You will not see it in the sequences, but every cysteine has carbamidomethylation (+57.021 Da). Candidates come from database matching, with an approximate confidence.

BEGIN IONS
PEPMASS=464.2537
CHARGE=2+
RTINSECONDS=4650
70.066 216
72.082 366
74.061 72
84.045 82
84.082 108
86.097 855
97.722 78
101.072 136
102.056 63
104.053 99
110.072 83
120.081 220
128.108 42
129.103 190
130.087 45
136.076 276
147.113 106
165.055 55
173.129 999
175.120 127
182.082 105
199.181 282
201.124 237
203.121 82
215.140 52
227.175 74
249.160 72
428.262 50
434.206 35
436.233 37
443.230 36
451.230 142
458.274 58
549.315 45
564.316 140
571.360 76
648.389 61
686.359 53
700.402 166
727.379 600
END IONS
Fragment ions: 72.082: immonium V, 74.061: a(1)+, 84.045: immonium E-H2O, 86.097: immonium L/I, 102.056: immonium E, 120.081: immonium F, 136.076: immonium Y, 173.129: a(2)+, 175.120: y(1)+, 201.124: b(2)+, 434.206: y(3)-NH3+, 451.230: y(3)+, 564.316: y(4)+, 727.379: y(5)+
Peptide matches:
  TVYLFER (0.95)
Modified residues: none
Elemental formula: C44H66N10O12
Monoisotopic mass: 926.4862 Da
Intensity explained: 64%
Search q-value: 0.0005
Protein match: Uncharacterized protein (NEMVEDRAFT_v1g200105, A7RPE6)
Precursor neutral mass: 926.493 Da
Order not fixed by the main ion series: T1-V2, F5-E6

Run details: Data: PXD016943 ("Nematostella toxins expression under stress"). The analysed material came from Nematostella vectensis. Sample conditions: material: whole polyps (3 females pooled); strain: North Carolina population; treatment: control (20 °C, normal conditions). For digestion, trypsin was used. The measurements used Q Exactive as the mass spectrometer and HCD for fragmentation.